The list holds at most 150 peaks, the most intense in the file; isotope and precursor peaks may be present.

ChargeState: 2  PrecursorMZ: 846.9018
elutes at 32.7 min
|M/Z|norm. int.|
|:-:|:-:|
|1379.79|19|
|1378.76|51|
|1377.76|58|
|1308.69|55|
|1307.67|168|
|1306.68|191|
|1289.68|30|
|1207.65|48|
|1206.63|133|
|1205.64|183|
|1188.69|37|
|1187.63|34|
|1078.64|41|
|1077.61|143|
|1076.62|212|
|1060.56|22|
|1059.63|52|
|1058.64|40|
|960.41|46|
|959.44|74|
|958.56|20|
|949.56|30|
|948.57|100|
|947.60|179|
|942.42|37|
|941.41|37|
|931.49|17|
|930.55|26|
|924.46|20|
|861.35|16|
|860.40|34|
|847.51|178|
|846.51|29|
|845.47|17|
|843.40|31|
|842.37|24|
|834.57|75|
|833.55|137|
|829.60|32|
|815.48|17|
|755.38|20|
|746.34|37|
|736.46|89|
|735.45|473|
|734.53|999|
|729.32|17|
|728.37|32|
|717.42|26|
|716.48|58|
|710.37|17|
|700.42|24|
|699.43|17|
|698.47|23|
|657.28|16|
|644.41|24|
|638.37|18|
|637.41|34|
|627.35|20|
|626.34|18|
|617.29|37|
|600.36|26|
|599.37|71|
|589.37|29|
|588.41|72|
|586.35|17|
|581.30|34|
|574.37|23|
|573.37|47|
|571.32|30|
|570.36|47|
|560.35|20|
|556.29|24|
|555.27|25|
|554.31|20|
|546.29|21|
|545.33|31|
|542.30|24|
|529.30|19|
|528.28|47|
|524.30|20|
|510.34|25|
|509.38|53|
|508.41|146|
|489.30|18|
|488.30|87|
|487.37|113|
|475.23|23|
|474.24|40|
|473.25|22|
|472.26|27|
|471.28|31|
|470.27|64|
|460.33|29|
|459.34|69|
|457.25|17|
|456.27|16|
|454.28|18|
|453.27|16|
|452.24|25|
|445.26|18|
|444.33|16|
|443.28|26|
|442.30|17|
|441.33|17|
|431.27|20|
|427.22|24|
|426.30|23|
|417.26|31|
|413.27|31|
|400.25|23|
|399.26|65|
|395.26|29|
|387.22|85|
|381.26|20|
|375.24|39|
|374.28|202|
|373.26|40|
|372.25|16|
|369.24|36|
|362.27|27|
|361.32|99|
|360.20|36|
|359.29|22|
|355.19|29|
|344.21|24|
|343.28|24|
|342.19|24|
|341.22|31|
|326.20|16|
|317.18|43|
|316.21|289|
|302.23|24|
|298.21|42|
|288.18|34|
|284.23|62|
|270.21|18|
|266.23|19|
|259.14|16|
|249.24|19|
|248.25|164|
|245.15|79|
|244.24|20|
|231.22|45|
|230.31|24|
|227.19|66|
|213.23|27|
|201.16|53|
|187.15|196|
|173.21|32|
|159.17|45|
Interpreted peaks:
248.25 → y(2)+ +TK
361.32 → y(3)+ +I
508.41 → y(4)+ +F
637.41 → y(5)+ +E
734.53 → y(6)+ +P
833.55 → y(7)+ +V
947.60 → y(8)+ +N
1076.62 → y(9)+ +E
1205.64 → y(10)+ +E
1306.68 → y(11)+ +T
1377.76 → y(12)+ +A
187.15 → b(2)+ +AD
316.21 → b(3)+ +E
387.22 → b(4)+ +A
488.30 → b(5)+ +T
617.29 → b(6)+ +E
746.34 → b(7)+ +E
860.40 → b(8)+ +N
959.44 → b(9)+ +V
231.22 → y(2)-NH3+
343.28 → y(3)-H2O+
716.48 → y(6)-H2O+
930.55 → y(8)-NH3+
1058.64 → y(9)-H2O+
1059.63 → y(9)-NH3+
1187.63 → y(10)-H2O+
1188.69 → y(10)-NH3+
1289.68 → y(11)-NH3+
298.21 → b(3)-H2O+
369.24 → b(4)-H2O+
470.27 → b(5)-H2O+
599.37 → b(6)-H2O+
728.37 → b(7)-H2O+
842.37 → b(8)-H2O+
843.40 → b(8)-NH3+
941.41 → b(9)-H2O+
159.17 → a(2)+
288.18 → a(3)+
359.29 → a(4)+
362.27 → y(3)+ M+1
489.30 → b(5)+ M+1
509.38 → y(4)+ M+1
600.36 → b(6)-H2O+ M+1
638.37 → y(5)+ M+1
729.32 → b(7)-H2O+ M+1
735.45 → y(6)+ M+1
834.57 → y(7)+ M+1
861.35 → b(8)+ M+1
948.57 → y(8)+ M+1
960.41 → b(9)+ M+1
1060.56 → y(9)-NH3+ M+1
1077.61 → y(9)+ M+1
1206.63 → y(10)+ M+1
1307.67 → y(11)+ M+1
1378.76 → y(12)+ M+1
Best hit: ADEATEENVPEFITK
Match probability: 99%
Elemental formula: C73H113N17O29; Theoretical neutral mass: 1691.7890 Da; Bonds covered: 12 of 14; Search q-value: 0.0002; Precursor neutral mass: 1691.789 Da; Residues whose order the peaks leave open: A1-D2, T14-K15

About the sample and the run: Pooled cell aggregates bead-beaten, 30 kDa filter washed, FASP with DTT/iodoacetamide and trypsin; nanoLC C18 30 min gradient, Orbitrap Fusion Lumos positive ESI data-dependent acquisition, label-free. Sample conditions: organism: enrichment culture (Acetobacterium wieringae and Comamonas sp.); material: cells; medium: H2/bicarbonate minimal medium; treatment: no isoprene; time: 10 days. The digest was prepared with trypsin. For these measurements the instrument was Orbitrap Fusion Lumos and fragmentation was done by HCD. Fragment m/z values are accurate only to about 0.5.